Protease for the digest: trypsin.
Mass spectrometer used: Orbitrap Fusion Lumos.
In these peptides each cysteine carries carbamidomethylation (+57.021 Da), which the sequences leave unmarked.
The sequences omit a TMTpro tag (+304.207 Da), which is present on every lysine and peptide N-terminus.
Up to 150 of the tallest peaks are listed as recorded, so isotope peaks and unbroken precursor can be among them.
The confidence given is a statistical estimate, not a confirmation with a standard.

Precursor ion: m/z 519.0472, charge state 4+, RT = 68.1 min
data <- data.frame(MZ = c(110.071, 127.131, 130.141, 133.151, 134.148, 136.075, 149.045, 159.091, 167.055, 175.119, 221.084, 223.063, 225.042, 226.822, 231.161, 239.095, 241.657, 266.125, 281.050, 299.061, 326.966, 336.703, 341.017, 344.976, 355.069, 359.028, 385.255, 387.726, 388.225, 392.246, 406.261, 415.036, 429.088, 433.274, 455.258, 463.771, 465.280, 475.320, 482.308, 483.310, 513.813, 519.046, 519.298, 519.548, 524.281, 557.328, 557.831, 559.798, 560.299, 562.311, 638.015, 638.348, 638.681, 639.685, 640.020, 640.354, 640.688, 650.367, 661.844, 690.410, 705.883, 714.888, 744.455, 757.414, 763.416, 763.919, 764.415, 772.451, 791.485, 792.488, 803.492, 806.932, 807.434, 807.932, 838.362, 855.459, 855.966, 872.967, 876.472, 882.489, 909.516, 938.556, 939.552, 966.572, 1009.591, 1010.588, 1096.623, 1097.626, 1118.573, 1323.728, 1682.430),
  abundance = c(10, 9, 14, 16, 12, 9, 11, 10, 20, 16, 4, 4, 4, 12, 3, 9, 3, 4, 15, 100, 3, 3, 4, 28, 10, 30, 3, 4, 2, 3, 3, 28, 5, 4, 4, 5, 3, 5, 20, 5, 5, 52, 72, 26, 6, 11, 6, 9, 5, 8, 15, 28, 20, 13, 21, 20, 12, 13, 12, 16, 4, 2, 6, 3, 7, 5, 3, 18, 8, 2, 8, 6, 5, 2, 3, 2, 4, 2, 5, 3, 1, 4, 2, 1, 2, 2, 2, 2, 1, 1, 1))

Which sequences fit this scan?
RSPEWSAFGIRPPLR
Reliability: 99%

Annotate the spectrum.
- 175.119: y1
- 385.255: y3
- 482.308: y4
- 241.657: y4 2+
- 513.813: y9 2+
- 557.328: y10 2+
- 650.367: y11 2+
- 714.888: y12 2+
- 763.416: y13 2+
- 806.932: y14 2+
- 231.161: b1 2+
- 387.726: b4 2+
- 524.281: b6 2+
- 559.798: b7 2+
- 661.844: b9 2+
- 465.280: y4-NH3
- 791.485: y7-NH3
- 938.556: y8-NH3
- 1009.591: y9-NH3
- 1096.623: y10-NH3
- 705.883: y12-H2O 2+
- 757.414: b4-NH3
- 519.046: precursor 4+
- 159.091: imm W
- 127.131: reporter
- 130.141: reporter
- 133.151: reporter
- 134.148: reporter
- 388.225: b4 2+ 13C
- 483.310: y4 13C
- 519.298: precursor 4+ 13C
- 519.548: precursor 4+ 13C2
- 557.831: y10 2+ 13C
- 560.299: b7 2+ 13C
- 763.919: y13 2+ 13C
- 764.415: y13 2+ 13C2
- 792.488: y7-NH3 13C
- 807.434: y14 2+ 13C
- 807.932: y14 2+ 13C2
- 939.552: y8-NH3 13C
- 1010.588: y9-NH3 13C
- 1097.626: y10-NH3 13C